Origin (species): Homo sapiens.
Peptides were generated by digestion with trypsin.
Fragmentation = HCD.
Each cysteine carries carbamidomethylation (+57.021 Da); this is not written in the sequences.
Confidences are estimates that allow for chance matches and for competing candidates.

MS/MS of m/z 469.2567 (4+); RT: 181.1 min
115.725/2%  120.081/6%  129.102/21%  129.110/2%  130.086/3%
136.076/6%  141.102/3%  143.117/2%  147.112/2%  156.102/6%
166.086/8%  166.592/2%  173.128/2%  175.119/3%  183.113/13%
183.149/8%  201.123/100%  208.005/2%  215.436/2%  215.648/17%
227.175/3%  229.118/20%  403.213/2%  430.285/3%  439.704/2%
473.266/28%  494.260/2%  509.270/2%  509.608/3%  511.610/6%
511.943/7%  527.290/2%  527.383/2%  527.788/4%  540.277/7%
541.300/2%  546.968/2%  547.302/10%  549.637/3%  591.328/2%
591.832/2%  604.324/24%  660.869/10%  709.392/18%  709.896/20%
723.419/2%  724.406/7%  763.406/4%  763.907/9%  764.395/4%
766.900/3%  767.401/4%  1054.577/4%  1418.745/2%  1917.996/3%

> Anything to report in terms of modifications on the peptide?
No, none.

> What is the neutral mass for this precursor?
1872.998 Da, which is the difference m/z − 1.00728 multiplied by 4.

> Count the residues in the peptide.
Its length is 15 residues.

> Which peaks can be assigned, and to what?
* 175.119 = y(1)+ +R
* 430.285 = y(3)+ +VR
* 215.648 = y(3)++
* 540.277 = y(8)++
* 604.324 = y(9)++ +K
* 403.213 = y(9)+++
* 660.869 = y(10)++ +I
* 709.392 = y(11)++ +P
* 473.266 = y(11)+++
* 766.900 = y(12)++ +D
* 511.610 = y(12)+++
* 229.118 = b(2)+ +DL
* 591.832 = b(10)-H2O++
* 201.123 = a(2)+
* 227.175 = int. LL
* 136.076 = immonium Y
* 511.943 = y(12)+++ M+1
* 709.896 = y(11)++ M+1
* 767.401 = y(12)++ M+1

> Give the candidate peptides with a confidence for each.
DLLDPIKELYEDVRR
Match confidence: 99%

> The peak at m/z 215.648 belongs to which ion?
It is y(3)++ at m/z 215.648: the last 3 residues (VRR), charge 2+.

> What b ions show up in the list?
b2.